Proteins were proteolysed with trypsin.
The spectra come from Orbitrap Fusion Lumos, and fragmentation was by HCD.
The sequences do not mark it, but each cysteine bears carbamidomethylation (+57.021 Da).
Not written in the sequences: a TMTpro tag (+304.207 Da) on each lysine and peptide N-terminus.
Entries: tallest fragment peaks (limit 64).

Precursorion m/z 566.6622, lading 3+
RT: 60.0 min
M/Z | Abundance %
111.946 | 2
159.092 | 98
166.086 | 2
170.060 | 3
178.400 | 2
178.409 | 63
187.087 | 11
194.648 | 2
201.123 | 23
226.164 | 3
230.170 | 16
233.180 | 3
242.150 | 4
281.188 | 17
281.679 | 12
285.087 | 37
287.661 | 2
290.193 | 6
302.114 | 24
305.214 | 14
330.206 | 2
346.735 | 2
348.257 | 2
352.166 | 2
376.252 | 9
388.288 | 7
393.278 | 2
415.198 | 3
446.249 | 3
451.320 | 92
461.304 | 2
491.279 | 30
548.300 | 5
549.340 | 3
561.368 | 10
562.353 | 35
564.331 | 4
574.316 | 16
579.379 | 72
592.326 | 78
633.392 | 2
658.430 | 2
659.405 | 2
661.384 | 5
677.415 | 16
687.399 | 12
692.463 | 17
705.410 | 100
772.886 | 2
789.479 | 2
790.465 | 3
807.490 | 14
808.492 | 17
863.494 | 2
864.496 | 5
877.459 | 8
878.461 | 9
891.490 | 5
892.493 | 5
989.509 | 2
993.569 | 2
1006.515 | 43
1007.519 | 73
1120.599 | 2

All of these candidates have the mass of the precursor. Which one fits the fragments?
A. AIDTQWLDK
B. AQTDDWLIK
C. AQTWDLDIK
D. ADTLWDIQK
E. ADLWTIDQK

ADTLWDIQK, option D. The number of matched b and y ions is 5 for A, 3 for B, 3 for C, 14 for D and 8 for E.

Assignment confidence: confident, 99%
Peak labels: 159.092: W immonium; 226.164: y1²⁺; 242.150: IQ internal; 281.679: y2-NH3²⁺; 290.193: y2²⁺; 302.114: WD internal; 305.214: intact tag; 346.735: y3²⁺; 348.257: a1; 376.252: b1; 415.198: LWD internal; 451.320: y1; 491.279: b2; 561.368: y2-H2O; 562.353: y2-NH3; 564.331: a3; 574.316: b3-H2O; 579.379: y2; 592.326: b3; 677.415: a4; 687.399: b4-H2O; 692.463: y3; 705.410: b4; 789.479: y4-H2O; 790.465: y4-NH3; 807.490: y4; 863.494: a5; 891.490: b5; 993.569: y5; 1006.515: b6